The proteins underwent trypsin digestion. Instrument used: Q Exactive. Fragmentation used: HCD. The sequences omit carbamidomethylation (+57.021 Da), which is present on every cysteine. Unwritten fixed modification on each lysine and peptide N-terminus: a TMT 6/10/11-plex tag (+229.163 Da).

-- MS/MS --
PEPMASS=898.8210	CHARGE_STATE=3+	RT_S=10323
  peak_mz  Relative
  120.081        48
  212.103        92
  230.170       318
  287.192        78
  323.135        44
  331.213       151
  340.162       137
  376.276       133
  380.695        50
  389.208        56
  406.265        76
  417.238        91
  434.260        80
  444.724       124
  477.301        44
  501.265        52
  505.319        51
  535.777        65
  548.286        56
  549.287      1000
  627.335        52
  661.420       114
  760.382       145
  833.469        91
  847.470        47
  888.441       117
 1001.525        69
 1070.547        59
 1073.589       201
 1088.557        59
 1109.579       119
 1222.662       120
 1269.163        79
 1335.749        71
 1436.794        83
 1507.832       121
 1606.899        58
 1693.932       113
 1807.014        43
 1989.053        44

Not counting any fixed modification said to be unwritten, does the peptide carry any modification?
No, nothing to report.

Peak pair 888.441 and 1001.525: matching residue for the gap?
The separation is 113.084, consistent with leucine or isoleucine (L/I) at residue mass 113.084.

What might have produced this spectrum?
GFDPNQLSVATLLFEGDREK
Confidence: almost certain, 99%

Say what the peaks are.
549.287	b3
230.170	whole tag
1073.589	y17++
331.213	y3++
760.382	b5
340.162	internal-PNQ
376.276	y1
1507.832	y11
1222.662	y8
1109.579	y7
888.441	b6
661.420	y3
1693.932	y13
212.103	internal-PN
833.469	y5
417.238	y5++
1436.794	y10
434.260	b2
287.192	b1
406.265	a2
1335.749	y9
1001.525	b7
1088.557	b8
1070.547	b8-H2O
1606.899	y12
505.319	y2
120.081	imm F
847.470	y13++
1807.014	y14